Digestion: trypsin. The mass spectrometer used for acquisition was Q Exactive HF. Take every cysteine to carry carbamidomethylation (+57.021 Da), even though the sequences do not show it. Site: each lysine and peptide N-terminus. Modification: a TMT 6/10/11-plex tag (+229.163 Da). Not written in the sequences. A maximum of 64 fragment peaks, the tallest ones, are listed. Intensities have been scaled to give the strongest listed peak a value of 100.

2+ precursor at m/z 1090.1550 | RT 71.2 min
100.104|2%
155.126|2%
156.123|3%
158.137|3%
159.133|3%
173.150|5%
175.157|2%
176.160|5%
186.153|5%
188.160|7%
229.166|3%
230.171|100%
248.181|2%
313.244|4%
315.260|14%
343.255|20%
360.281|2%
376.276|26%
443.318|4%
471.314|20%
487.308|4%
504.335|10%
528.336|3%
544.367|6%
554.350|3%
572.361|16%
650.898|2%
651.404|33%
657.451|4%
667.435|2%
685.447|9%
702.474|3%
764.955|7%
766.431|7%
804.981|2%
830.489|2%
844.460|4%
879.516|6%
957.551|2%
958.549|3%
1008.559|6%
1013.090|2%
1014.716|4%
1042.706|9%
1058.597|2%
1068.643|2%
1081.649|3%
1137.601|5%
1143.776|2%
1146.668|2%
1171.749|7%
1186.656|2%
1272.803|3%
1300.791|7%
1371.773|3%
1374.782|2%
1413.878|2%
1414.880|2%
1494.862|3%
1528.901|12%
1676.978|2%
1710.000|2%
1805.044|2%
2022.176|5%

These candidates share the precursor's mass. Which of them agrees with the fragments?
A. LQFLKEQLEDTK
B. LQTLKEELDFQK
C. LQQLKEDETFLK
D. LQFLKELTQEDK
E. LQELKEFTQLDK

Candidate B: LQTLKEELDFQK.

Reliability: firm, 99%
Fragment assignments:
230.171 → cleaved tag
651.404 → y3+
376.276 → y1+
471.314 → b2+
343.255 → b1+
572.361 → b3+
315.260 → a1+
1528.901 → b9+
504.335 → y2+
685.447 → b4+
1042.706 → b5+
764.955 → b9++
1171.749 → b6+
766.431 → y4+
1300.791 → b7+
879.516 → y5+
1008.559 → y6+
544.367 → a3+
1137.601 → y7+
443.318 → a2+
1014.716 → a5+
657.451 → a4+
487.308 → y2-NH3+
554.350 → b3-H2O+
1494.862 → y8+
1081.649 → precursor-NH3++
1272.803 → a7+
1414.880 → b8+ isotope
1413.878 → b8+
650.898 → b7++
667.435 → b4-H2O+